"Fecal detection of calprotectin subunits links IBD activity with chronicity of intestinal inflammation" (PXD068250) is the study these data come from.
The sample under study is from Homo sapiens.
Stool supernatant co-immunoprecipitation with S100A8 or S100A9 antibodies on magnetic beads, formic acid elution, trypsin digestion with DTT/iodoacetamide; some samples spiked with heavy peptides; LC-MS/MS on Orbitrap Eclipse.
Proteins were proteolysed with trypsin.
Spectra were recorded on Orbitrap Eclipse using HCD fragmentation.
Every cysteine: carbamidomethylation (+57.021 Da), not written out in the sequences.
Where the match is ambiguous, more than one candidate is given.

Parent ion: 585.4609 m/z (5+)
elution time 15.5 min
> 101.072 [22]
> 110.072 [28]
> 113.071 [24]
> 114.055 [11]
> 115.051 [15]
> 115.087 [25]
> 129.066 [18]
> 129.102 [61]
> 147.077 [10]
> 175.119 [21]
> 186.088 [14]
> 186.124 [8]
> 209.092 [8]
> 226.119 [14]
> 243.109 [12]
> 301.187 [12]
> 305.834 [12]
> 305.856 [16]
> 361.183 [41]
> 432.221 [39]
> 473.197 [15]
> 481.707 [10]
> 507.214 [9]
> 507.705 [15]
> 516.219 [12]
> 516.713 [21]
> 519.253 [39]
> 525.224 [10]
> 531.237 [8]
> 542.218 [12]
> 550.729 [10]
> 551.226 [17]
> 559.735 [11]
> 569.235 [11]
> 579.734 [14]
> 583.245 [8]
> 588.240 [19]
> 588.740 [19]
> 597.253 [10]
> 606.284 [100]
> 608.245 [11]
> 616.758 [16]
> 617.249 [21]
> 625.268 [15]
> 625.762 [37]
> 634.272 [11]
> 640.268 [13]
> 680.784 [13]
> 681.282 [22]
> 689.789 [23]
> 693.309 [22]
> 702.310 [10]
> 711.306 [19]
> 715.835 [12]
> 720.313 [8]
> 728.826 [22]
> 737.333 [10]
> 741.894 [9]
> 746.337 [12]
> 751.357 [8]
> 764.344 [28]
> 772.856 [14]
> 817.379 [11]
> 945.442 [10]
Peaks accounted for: 175.119 = y1 +R, 361.183 = y3 +GE, 432.221 = y4 +A, 519.253 = y5 +S, 606.284 = y6 +S, 737.333 = y14(2+), 772.856 = y15(2+) +A, 481.707 = b9(2+), 525.224 = b10(2+) +S, 597.253 = b12(2+) +SG, 625.762 = b13(2+) +G, 689.789 = b14(2+) +Q, 945.442 = y9-NH3, 693.309 = y13-NH3(2+), 728.826 = y14-NH3(2+), 764.344 = y15-NH3(2+), 473.197 = b9-NH3(2+), 516.219 = b10-H2O(2+), 516.713 = b10-NH3(2+), 559.735 = b11-H2O(2+), 588.240 = b12-H2O(2+), 588.740 = b12-NH3(2+), 616.758 = b13-H2O(2+), 617.249 = b13-NH3(2+), 680.784 = b14-H2O(2+), 681.282 = b14-NH3(2+), 101.072 = a1, 115.051 = internal-GG, 129.066 = internal-AG, 186.088 = internal-GQ, 243.109 = internal-GGQ, 110.072 = imm. H
Rank 1: QSGTHHAENSSGGQAASSHEQ[+0.9840]ARSSAGER via the M+1 peak - 0.90
PTMs: deamidation on Q21
Molecular formula: C112H176N44O49
Theoretical neutral mass: 2921.2633 Da
Matched intensity: 62%
From protein: Filaggrin (FLG, P20930)
Species: Homo sapiens
Precursor neutral mass: 2922.268 Da (M+1 peak)